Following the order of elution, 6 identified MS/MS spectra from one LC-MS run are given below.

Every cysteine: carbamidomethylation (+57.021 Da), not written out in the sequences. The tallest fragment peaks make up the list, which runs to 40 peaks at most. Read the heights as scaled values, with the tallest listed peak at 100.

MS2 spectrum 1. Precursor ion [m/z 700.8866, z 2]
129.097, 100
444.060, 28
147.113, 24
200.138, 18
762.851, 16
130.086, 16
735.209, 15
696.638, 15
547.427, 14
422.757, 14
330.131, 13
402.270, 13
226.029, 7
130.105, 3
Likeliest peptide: AKEEAIEVEGVVK (prob. 0.90)
Formula: C61H105N15O22; Mass error: +2.0 ppm; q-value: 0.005; Protein match: Translation initiation factor IF-1 (infA, A0A0B7GUT3); Neutral mass: 1399.759 Da
Peaks accounted for: y1-NH3 (130.086); y1 (147.113); b2 (200.138); EEA internal (330.131); y4 (402.270)

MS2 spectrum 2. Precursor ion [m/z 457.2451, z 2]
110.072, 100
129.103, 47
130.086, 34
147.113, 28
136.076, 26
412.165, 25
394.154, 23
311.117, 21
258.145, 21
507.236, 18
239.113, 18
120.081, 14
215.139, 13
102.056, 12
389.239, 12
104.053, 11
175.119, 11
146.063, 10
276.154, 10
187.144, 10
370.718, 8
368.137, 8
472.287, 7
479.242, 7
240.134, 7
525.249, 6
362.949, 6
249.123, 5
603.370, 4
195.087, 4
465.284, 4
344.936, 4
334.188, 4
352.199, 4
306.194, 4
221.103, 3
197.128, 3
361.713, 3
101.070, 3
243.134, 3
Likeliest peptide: (ac)-MHTILEK (prob. 0.99)
Formula: C40H68N10O12S; Mass error: +1.9 ppm; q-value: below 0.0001; Protein match: Sulfide dehydrogenase subunit beta (sudB, A0A0B7GTU7); Neutral mass: 912.476 Da
Peaks accounted for: Imm-E (102.056); Imm-M (104.053); Imm-H (110.072); y1-H2O (129.103); y1-NH3 (130.086); a1 (146.063); y1 (147.113); TI-CO internal (187.144); TI-H2O internal (197.128); TI internal (215.139); HT-H2O internal (221.103); HT internal (239.113); LE internal (243.134); y2-H2O (258.145); y2 (276.154); b2 (311.117); HTI-H2O internal (334.188); HTI internal (352.199); y6-H2O++ (361.713); y6++ (370.718); y3 (389.239); b3-H2O (394.154); b3 (412.165); HTIL internal (465.284); b4-H2O (507.236); b4 (525.249); y5 (603.370)

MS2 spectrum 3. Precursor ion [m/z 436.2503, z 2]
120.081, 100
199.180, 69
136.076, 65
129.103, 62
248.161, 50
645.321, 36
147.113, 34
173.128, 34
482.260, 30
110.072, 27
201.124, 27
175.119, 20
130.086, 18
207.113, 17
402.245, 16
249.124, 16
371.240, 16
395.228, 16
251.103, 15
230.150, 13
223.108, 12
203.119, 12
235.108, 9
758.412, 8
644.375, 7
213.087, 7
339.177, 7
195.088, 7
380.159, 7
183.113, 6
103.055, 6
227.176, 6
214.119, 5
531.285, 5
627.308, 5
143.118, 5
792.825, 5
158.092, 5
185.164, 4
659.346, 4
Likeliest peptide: IIYSFTK (prob. 0.99)
Formula: C43H66N8O11; Mass error: +1.1 ppm; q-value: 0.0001; Protein match: Cyclic nucleotide-binding domain protein (FUT82_03975, A0A0B7GWG4); Neutral mass: 870.486 Da
Peaks accounted for: Imm-F (120.081); y1-H2O (129.103); y1-NH3 (130.086); Imm-Y (136.076); y1 (147.113); a2 (199.180); SF-CO internal (207.113); YS-CO internal (223.108); b2 (227.176); y2-H2O (230.150); SF internal (235.108); y2 (248.161); FT internal (249.124); YS internal (251.103); y3 (395.228); y4 (482.260); y5-H2O (627.308); y5 (645.321); y6 (758.412)

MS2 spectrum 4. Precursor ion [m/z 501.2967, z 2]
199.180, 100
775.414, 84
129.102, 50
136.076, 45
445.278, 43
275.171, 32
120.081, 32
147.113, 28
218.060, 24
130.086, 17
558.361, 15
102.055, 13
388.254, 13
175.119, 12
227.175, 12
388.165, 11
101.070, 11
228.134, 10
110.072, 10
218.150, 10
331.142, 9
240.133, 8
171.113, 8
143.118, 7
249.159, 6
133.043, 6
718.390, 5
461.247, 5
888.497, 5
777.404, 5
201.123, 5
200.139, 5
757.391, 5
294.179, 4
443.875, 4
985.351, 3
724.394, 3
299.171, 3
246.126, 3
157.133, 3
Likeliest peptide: LIGCIGLGAK (prob. 0.99)
Formula: C44H80N12O12S; Mass error: +4.9 ppm; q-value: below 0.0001; Protein match: SpoIIE family protein phosphatase (FUT82_11445, A0A0B7GXX5); Neutral mass: 1000.579 Da
Peaks accounted for: y1-H2O (129.102); y1-NH3 (130.086); Imm-C(cam) (133.043); IG-CO internal (143.118); y1 (147.113); IG internal (171.113); a2 (199.180); y2-H2O (200.139); y2-NH3 (201.123); GC internal (218.060); y2 (218.150); b2 (227.175); GLG internal (228.134); y3 (275.171); GLGA internal (299.171); IGC internal (331.142); GCIG internal (388.165); y4 (388.254); y5 (445.278); y6 (558.361); y7 (718.390); y8 (775.414); y9 (888.497)

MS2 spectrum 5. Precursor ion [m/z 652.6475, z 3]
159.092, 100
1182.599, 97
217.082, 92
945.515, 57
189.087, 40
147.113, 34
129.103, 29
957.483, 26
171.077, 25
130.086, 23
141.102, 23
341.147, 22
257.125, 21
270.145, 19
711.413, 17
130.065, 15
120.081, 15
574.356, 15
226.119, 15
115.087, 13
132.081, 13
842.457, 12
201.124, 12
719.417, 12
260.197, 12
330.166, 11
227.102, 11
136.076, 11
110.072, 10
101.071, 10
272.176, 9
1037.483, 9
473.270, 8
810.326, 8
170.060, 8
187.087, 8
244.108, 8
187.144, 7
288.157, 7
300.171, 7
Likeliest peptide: TDLWGSNPQDMHNSLIK (prob. 0.99)
Formula: C84H130N24O28S; Mass error: -0.0 ppm; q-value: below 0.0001; Protein match: MBL fold metallo-hydrolase (FUT82_05405, A0A0B7GX52); Neutral mass: 1954.921 Da
Peaks accounted for: Imm-Q (101.071); Imm-H (110.072); y1-H2O (129.103); y1-NH3 (130.086); y1 (147.113); Imm-W (159.092); y3++ (187.144); a2 (189.087); SL internal (201.124); b2 (217.082); PQ internal (226.119); WG internal (244.108); y2 (260.197); LW-CO internal (272.176); LW internal (300.171); b3 (330.166); PQD internal (341.147); y5 (574.356); y6 (711.413); y7 (842.457); y8 (957.483); y10 (1182.599)

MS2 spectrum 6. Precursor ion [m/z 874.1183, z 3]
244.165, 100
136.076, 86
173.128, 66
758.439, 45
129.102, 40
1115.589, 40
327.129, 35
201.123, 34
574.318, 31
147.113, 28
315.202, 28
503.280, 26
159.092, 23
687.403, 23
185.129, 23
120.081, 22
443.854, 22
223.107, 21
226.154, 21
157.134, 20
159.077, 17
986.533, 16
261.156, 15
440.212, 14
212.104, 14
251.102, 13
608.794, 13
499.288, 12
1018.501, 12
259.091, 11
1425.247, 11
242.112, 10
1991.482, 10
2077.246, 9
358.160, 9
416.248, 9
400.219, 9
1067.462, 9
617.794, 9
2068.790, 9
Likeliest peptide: SAPNDIKDTISYSIEDLALASTAPK (prob. 0.90)
Formula: C114H186N28O42; Mass error: +2.0 ppm; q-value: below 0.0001; Protein match: Peptidase S24 (FUT82_12545, A0AAE6IWX2); Neutral mass: 2619.333 Da
Peaks accounted for: y1-H2O (129.102); Imm-Y (136.076); y1 (147.113); LA-CO internal (157.134); b2 (159.077); IS-CO internal (173.128); LA internal (185.129); IS internal (201.123); PN internal (212.104); SY-CO internal (223.107); y2-H2O (226.154); y2 (244.165); SY internal (251.102); y3 (315.202); PND internal (327.129); IED internal (358.160); y4 (416.248); PNDI internal (440.212); y5 (503.280); y6 (574.318); y7 (687.403); y8 (758.439); y11 (1115.589)

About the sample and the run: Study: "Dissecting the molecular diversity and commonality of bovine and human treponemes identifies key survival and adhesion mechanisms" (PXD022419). Enzyme: trypsin. Note that the instrument was Q Exactive.